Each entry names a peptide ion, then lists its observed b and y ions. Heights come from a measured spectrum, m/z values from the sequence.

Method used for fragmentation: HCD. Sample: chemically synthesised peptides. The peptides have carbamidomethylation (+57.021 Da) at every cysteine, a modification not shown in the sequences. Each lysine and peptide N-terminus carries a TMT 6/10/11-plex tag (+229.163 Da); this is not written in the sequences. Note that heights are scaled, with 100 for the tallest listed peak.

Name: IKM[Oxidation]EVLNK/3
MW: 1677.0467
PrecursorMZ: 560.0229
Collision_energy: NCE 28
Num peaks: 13
302.205 4 y3++
343.254 27 b1
350.760 35 b2++
376.276 32 y1
424.277 13 b3++
488.799 100 b4++
490.319 59 y2
594.875 48 b6++
603.403 58 y3
651.896 14 b7++
668.407 31 y7++
702.471 23 y4
831.514 7 y5

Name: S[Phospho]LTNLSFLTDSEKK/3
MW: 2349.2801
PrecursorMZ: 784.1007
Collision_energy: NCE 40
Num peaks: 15
367.270 22 y2++
376.276 95 y1
397.169 19 b1
475.308 100 y4++
532.821 8 y5++
583.345 15 y6++
639.887 11 y7++
733.534 10 y2
756.937 21 y9++
921.025 9 y12++
949.608 19 y4
1064.635 11 y5
1165.683 22 y6
1278.767 11 y7
1512.867 7 y9

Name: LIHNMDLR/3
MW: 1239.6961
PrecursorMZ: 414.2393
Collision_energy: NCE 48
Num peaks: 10
175.119 37 y1
288.203 61 y2
297.202 3 b3++
343.254 100 b1
354.224 2 b4++
403.230 3 y3
456.338 29 b2
534.270 1 y4
593.397 1 b3
648.313 2 y5

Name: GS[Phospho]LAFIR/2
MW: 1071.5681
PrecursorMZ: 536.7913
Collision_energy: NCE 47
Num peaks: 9
175.119 100 y1
287.192 19 b1
288.203 12 y2
435.271 9 y3
454.190 6 b2
506.309 9 y4
567.274 2 b3
619.393 7 y5
638.311 9 b4

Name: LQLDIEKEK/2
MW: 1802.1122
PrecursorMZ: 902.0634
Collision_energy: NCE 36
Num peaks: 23
343.254 62 b1
376.276 44 y1
471.313 64 b2
496.313 3 y4++
505.318 20 y2
552.855 49 y5++
584.397 23 b3
610.369 6 y6++
649.908 7 b7++
666.911 7 y7++
699.424 100 b4
714.429 18 b8++
730.940 20 y8++
812.508 18 b5
862.576 41 y3
941.551 30 b6
991.619 31 y4
1104.703 69 y5
1219.730 44 y6
1298.808 14 b7
1332.814 30 y7
1427.851 18 b8
1460.872 29 y8

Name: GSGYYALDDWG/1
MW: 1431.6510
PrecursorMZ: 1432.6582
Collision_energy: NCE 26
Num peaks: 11
287.192 2 b1
374.224 3 b2
431.245 3 b3
594.308 16 b4
757.372 27 b5
828.409 33 b6
839.357 1 y7
941.493 32 b7
1056.520 59 b8
1171.547 100 b9
1357.626 27 b10

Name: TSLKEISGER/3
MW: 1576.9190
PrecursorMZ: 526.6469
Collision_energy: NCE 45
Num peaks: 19
175.119 100 y1
304.162 3 y2
331.218 17 b1
361.183 10 y3
418.250 26 b2
444.800 32 b4++
448.215 19 y4
509.321 59 b5++
524.303 5 y7++
531.334 17 b3
561.299 33 y5
565.863 11 b6++
580.845 4 y8++
609.379 10 b7++
624.361 12 y9++
637.890 9 b8++
690.342 15 y6
1017.634 1 b5
1047.600 3 y7

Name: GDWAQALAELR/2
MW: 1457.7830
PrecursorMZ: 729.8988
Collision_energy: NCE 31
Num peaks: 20
175.119 59 y1
287.192 9 b1
288.203 100 y2
402.219 82 b2
417.246 3 y3
488.283 6 y4
588.298 13 b3
601.367 6 y5
659.335 16 b4
672.404 7 y6
787.394 19 b5
800.462 9 y7
858.431 27 b6
871.500 11 y8
971.515 15 b7
1042.552 11 b8
1057.579 32 y9
1171.594 28 b9
1172.606 25 y10
1284.679 6 b10

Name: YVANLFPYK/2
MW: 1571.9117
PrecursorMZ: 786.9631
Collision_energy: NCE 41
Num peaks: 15
376.276 47 y1
392.234 4 y4++
393.234 79 b1
492.302 46 b2
539.339 14 y2
563.339 36 b3
636.392 100 y3
677.382 88 b4
783.460 25 y4
790.466 40 b5
896.544 4 y5
937.534 15 b6
1010.587 4 y6
1081.624 3 y7
1180.693 2 y8

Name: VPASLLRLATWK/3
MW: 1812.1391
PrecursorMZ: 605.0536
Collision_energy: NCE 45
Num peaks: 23
329.239 100 b1
376.276 59 y1
426.291 2 b2
483.819 8 b7++
497.328 16 b3
502.316 2 y6++
558.858 3 y7++
562.355 36 y2
575.879 1 b9++
584.361 55 b4
626.403 1 b10++
658.916 3 y9++
663.403 33 y3
694.435 6 y10++
697.445 42 b5
719.443 1 b11++
734.440 47 y4
742.961 55 y11++
810.529 10 b6
847.524 25 y5
1003.625 1 y6
1316.825 2 y9
1484.915 8 y11

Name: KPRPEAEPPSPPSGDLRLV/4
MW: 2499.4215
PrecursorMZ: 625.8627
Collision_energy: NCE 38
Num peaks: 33
118.086 3 y1
231.170 5 y2
294.218 4 b1++
356.231 5 b5+++
379.910 1 b6+++
387.271 3 y3
420.795 3 b3++
422.924 26 b7+++
428.748 33 y8++
455.275 100 b8+++
477.274 76 y9++
487.626 4 b9+++
500.355 64 y4
516.636 7 b10+++
533.842 11 b5++
548.987 4 b11+++
569.361 7 b6++
587.428 9 b1
615.382 3 y5
617.843 2 y12++
633.882 98 b7++
672.404 11 y6
682.409 38 b8++
730.935 14 b9++
757.427 5 b17+++
759.436 41 y7
774.451 55 b10++
822.977 14 b11++
856.489 81 y8
953.541 13 y9
1040.573 4 y10
1137.626 2 y11
1266.757 4 b7

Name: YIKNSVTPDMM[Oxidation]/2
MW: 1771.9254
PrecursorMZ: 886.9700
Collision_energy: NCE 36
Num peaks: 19
166.053 41 y1
297.094 39 y2
393.234 37 b1
412.121 6 y3
506.318 18 b2
509.173 43 y4
532.829 64 b5++
582.363 72 b6++
610.221 8 y5
632.887 100 b7++
681.413 2 b8++
738.927 100 b9++
804.447 7 b10++
863.576 10 b3
977.618 13 b4
1064.651 22 b5
1163.719 16 b6
1264.767 13 b7
1476.846 1 b9

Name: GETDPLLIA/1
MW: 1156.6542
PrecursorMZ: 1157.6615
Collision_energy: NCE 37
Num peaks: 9
287.192 5 b1
416.234 16 b2
517.282 10 b3
632.309 100 b4
641.387 3 y6
729.362 11 b5
842.446 21 b6
955.530 9 b7
1068.614 1 b8

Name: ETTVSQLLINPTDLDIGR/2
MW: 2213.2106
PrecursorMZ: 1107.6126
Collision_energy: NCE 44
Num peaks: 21
175.119 34 y1
232.140 12 y2
345.224 100 y3
359.213 41 b1
460.251 34 y4
561.308 42 b3
573.336 36 y5
660.377 25 b4
688.362 3 y6
747.409 20 b5
789.410 1 y7
875.467 33 b6
886.463 9 y8
988.551 19 b7
1000.506 5 y9
1101.635 6 b8
1113.590 3 y10
1214.719 1 b9
1226.674 4 y11
1339.758 2 y12
1554.849 2 y14